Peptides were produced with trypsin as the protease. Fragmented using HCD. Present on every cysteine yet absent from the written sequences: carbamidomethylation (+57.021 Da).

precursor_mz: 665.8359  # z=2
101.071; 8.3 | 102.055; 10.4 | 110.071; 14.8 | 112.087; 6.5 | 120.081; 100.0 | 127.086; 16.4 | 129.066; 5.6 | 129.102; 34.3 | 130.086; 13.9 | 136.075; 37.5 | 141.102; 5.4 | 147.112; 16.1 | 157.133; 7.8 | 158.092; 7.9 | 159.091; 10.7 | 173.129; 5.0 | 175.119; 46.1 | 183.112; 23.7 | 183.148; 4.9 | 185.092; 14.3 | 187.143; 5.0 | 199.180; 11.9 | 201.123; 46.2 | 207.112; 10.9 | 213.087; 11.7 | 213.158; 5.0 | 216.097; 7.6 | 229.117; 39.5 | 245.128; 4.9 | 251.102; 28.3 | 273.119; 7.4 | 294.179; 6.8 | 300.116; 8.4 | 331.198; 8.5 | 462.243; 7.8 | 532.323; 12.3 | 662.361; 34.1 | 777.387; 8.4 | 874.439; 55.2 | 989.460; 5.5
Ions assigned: y_7 (874.439); a_2 (201.123); y_1 (175.119); b_2 (229.117); y_5 (662.361); Imm-W (159.091); y_6 (777.387); int. PDS (300.116); y_1-NH3 (158.092); y_3 (462.243); Imm-R-NH3 (112.087); y_8 (989.460)
Peptide matches:
- LDIDPDSITWR - 0.99
Chemical formula: C59H91N15O20
Precursor error: +0.6 ppm
Share of listed intensity explained: 39%
Measured neutral mass: 1329.657 Da
Order taken from the database: L1-D2, S7-I8, T9-W10